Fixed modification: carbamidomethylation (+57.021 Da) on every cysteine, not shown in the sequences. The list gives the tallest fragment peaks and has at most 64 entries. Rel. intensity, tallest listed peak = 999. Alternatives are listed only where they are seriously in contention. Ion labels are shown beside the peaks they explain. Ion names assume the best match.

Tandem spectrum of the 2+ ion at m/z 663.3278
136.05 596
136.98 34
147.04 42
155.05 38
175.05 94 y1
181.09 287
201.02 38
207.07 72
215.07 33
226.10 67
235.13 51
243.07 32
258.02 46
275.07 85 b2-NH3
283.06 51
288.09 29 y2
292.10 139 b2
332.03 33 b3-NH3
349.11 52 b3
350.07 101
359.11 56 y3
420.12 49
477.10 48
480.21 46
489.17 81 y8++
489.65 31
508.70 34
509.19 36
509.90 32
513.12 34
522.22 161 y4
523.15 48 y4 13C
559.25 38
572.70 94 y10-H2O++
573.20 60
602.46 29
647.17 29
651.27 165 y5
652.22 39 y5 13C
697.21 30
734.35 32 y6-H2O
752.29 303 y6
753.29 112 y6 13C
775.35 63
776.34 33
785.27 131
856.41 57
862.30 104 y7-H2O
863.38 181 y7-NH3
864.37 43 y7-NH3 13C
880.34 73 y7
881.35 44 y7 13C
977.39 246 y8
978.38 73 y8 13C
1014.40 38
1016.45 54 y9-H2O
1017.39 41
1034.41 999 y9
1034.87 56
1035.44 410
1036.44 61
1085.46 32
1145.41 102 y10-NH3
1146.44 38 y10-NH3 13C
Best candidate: YQGPQTEYALR
Match confidence: high
Formula: C59H88N16O19
Theoretical neutral mass: 1324.6412 Da
Backbone bonds with an ion: 9 of 10

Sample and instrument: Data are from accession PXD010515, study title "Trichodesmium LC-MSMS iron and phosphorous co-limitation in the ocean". Sample from Trichodesmium erythraeum IMS101. Recorded for this sample: strain: IMS101. Proteins were cut into peptides with trypsin. Which instrument? Orbitrap Fusion. Expect fragment mass errors of up to 0.5 m/z.